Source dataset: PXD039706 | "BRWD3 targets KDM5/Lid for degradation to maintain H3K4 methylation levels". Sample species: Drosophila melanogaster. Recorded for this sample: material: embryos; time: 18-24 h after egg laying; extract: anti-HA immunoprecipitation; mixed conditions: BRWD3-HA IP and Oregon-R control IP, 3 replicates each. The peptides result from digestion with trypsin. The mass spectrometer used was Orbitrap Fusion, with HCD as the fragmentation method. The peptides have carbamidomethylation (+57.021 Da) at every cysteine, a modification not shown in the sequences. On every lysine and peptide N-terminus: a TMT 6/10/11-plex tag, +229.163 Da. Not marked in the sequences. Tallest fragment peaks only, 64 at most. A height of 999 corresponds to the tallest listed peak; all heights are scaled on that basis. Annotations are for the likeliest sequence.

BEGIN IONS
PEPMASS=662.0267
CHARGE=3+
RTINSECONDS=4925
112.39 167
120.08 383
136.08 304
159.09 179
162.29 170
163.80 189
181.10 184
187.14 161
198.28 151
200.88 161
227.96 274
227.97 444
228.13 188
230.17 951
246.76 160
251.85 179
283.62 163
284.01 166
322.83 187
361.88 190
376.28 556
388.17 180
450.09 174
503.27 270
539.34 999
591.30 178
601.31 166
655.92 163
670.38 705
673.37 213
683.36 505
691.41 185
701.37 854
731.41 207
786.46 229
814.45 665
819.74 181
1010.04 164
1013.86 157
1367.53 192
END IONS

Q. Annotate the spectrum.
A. y1 at 376.28 | y2 at 539.34 | y3 at 670.38 | b3 at 503.27 | b5 at 701.37 | b6 at 814.45 | b5-H2O at 683.36 | a5 at 673.37 | a6 at 786.46 | int. LN at 228.13 | int. LNC at 388.17 | Y immonium at 136.08 | tag ion at 230.17

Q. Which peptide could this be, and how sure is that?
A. EGSPTLLNCLMYK (very strong, 99%)